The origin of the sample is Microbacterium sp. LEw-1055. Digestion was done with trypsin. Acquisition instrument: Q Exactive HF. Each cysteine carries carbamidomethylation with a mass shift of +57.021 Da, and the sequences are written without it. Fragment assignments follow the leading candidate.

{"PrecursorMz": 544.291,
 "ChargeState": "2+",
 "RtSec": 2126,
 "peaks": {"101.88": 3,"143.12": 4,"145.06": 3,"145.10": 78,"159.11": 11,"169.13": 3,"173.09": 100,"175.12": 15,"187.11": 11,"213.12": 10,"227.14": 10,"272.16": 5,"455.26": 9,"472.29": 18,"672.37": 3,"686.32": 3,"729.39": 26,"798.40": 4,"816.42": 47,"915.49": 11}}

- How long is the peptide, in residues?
  Its length is 11 residues.

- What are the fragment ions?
  175.12 = y1 +R, 472.29 = y4 +PSI, 672.37 = y6 +EA, 729.39 = y7 +G, 816.42 = y8 +S, 915.49 = y9 +V, 173.09 = b2 +TA, 272.16 = b3 +V, 455.26 = y4-NH3, 798.40 = y8-H2O, 145.10 = a2, 145.06 = int SG, 159.11 = int VS-CO, 187.11 = int VS

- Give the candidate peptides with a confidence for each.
  TAVSGEAPSIR (very high)

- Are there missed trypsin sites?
  Zero missed sites.

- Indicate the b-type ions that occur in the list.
  b2 and b3.